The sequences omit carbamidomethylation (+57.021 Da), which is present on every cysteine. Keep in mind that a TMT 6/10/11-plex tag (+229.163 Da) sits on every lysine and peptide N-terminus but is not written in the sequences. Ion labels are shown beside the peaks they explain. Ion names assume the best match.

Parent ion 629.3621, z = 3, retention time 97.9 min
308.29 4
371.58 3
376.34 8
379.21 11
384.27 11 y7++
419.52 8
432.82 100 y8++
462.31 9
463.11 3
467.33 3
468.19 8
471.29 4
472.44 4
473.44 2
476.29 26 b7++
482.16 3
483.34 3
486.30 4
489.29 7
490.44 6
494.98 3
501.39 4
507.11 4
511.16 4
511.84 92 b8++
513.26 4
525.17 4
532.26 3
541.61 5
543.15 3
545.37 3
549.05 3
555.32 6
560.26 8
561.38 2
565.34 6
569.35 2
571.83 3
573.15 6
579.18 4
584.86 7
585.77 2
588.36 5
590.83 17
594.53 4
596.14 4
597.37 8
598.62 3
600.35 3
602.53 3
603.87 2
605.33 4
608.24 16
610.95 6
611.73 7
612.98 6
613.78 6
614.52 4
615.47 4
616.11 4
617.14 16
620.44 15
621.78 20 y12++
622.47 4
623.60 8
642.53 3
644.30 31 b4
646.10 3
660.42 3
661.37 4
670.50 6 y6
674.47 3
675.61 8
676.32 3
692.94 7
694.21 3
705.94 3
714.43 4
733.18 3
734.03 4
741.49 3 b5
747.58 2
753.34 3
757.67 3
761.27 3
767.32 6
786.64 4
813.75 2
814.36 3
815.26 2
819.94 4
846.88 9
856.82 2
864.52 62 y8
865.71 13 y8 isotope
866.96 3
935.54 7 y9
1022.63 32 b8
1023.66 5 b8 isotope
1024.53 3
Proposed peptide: QSQAPPLAPPPLPTSR
Match probability: 0.99
Mods: only the fixed ones
Elemental formula: C82[13C]4H141N22[15N]O24
Theoretical neutral mass: 1885.0624 Da
Mass error: +1.1 ppm
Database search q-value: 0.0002
Organism: Paratrimastix pyriformis
Precursor neutral mass: 1885.064 Da
Order not shown by the fragments: Q1-A4, P6-L7, P11-R16

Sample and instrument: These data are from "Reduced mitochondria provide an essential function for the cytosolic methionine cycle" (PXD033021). Sample organism: Paratrimastix pyriformis. Conditions of this sample: material: cells; tmt channels: differential centrifugation subcellular fractions (LOPIT). The sample was digested using trypsin. Setup: Orbitrap Fusion, CID. Fragment m/z values are accurate only to about 0.5.